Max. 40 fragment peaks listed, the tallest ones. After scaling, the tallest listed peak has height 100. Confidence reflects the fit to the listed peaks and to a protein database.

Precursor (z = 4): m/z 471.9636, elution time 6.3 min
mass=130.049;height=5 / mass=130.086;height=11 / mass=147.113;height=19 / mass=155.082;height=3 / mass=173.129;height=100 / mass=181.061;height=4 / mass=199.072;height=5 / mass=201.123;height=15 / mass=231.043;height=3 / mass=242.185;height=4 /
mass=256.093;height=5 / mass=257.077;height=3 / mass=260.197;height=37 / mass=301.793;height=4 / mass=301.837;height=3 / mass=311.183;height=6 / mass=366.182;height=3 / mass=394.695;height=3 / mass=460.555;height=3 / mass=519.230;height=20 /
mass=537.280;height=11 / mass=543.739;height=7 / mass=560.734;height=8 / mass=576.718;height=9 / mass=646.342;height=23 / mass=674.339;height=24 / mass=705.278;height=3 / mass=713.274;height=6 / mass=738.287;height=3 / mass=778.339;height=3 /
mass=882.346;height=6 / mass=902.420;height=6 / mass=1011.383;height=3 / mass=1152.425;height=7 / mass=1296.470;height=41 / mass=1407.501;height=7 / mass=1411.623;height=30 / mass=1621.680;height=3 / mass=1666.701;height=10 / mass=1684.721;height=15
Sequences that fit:
1. TVPGRPEHGGNC(gsh)DIK (very weak)
Measured neutral mass: 1883.825 Da
Fragment matches:
y(1)-NH3: 130.086
y(1): 147.113
PG internal: 155.082
a(2): 173.129
b(2): 201.123
y(2)-H2O: 242.185
y(2): 260.197
PGR internal: 311.183
PGRPE internal: 537.280
PGRPEH internal: 674.339
y(7): 1011.383
y(13)-H2O: 1666.701
y(13): 1684.721

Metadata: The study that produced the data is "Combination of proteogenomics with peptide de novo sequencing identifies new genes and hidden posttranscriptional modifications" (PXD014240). Taxonomy: Sordaria macrospora. Conditions of this sample: strain: R19027 (wild type); genotype: wild type; genome: PRJNA391581; material: mycelium; time: 7 days; medium: BMM liquid medium; method: trypsin digestion, pH 8. The protease used was trypsin.